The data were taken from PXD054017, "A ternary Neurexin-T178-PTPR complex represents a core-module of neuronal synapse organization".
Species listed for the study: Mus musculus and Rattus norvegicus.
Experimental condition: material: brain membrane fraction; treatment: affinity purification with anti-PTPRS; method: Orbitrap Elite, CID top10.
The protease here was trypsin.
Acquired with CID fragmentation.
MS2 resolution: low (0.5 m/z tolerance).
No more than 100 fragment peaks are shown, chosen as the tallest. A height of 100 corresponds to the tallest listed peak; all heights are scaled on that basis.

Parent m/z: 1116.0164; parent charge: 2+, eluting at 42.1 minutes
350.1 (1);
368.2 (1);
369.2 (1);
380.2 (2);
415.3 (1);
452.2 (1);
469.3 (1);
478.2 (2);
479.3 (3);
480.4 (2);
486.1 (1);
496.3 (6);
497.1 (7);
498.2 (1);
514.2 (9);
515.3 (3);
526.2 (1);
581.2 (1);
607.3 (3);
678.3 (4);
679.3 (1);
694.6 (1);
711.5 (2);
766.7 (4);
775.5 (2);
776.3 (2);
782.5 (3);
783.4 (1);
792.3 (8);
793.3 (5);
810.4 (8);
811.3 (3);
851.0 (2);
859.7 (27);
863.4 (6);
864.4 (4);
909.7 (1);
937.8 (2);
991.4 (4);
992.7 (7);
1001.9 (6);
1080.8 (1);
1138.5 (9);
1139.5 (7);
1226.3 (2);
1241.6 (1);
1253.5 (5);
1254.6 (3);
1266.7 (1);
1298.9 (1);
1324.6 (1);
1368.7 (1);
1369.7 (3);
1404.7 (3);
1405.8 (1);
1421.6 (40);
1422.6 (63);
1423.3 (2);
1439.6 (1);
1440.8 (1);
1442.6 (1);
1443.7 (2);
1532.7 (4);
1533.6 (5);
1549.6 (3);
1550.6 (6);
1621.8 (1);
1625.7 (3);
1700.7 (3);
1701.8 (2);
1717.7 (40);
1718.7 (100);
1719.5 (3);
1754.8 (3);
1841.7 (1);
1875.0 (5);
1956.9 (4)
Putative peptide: TQQGVPAQPADFQANAESDTR - very high, 99%
Modified residues: none; Formula: C92H143N29O36; Monoisotopic mass: 2230.0251 Da; Mass error: -3.0 ppm; Matched intensity: 57%; Bonds covered: 10 of 20; From protein: Receptor-type tyrosine-protein phosphatase F (Ptprf, A2A8L5); Residues: 507-527
Annotated peaks:
m/z 478.2: y4
m/z 607.3: y5
m/z 678.3: y6
m/z 863.4: y8
m/z 991.4: y9
m/z 1138.5: y10
m/z 1253.5: y11
m/z 1421.6: y13
m/z 1549.6: y14
m/z 1717.7: y16
m/z 859.7: y16 2+
m/z 514.2: b5
m/z 810.4: b8
m/z 1368.7: b13
m/z 1404.7: y13-NH3
m/z 1532.7: y14-NH3
m/z 1700.7: y16-NH3
m/z 496.3: b5-H2O
m/z 497.1: b5-NH3
m/z 1422.6: b14-NH3
m/z 782.5: a8
m/z 498.2: b5-NH3 13C
m/z 515.3: b5 13C
m/z 679.3: y6 13C
m/z 811.3: b8 13C
m/z 864.4: y8 13C
m/z 1139.5: y10 13C
m/z 1254.6: y11 13C
m/z 1405.8: y13-NH3 13C
m/z 1701.8: y16-NH3 13C